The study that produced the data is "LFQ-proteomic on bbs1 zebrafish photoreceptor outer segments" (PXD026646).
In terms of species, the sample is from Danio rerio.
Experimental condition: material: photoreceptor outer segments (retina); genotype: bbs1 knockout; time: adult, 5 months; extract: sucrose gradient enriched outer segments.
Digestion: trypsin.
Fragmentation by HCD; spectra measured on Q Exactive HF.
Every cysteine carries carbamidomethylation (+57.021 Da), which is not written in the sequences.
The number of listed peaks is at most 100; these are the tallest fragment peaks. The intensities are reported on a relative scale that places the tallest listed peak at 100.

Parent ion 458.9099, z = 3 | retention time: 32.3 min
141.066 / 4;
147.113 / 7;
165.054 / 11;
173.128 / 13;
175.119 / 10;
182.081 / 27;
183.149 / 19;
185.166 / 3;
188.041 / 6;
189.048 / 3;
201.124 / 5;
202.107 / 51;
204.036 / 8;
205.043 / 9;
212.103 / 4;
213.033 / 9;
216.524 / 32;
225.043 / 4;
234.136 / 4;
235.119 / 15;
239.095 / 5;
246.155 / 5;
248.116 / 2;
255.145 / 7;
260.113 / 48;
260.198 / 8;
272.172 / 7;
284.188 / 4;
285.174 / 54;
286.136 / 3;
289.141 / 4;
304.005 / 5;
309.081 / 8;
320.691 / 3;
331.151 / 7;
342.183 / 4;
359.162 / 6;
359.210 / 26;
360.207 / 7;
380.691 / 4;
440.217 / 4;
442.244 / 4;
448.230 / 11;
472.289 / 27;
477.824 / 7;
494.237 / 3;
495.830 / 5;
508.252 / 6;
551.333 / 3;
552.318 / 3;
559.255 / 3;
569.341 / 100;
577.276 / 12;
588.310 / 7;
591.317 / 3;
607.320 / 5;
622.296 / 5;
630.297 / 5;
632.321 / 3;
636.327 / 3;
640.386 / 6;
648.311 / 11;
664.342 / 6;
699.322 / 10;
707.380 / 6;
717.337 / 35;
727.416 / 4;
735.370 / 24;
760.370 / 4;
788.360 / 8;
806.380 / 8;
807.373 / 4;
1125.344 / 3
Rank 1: HPNVEASAPISPR - 99%
Mods: none | Formula: C59H95N19O19 | Error: +2.0 ppm | Backbone bonds with an ion: 10 of 12 | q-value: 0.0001 | From protein: Cadherin-related family member 5 isoform X12 (cdhr5-rs, A0A8M9PHV2) | Organism: Danio rerio | Neutral mass: 1373.708 Da
Assignments: 569.341 = y5 | 285.174 = y5(2+) | 717.337 = b7-H2O | 472.289 = y4 | 359.210 = y3 | 235.119 = b2 | 173.128 = internal-IS-CO | 577.276 = b5 | 448.230 = b4 | 648.311 = b6 | 175.119 = y1 | 788.360 = b8-H2O | 806.380 = b8 | 272.172 = y2 | 331.151 = b3-H2O | 255.145 = y2-NH3 | 640.386 = y6 | 201.124 = internal-IS | 630.297 = b6-H2O | 342.183 = y3-NH3 | 289.141 = b5(2+) | 727.416 = y7 | 212.103 = internal-PN | 440.217 = internal-PNVE | 320.691 = y6(2+) | 552.318 = y5-NH3 | 551.333 = y5-H2O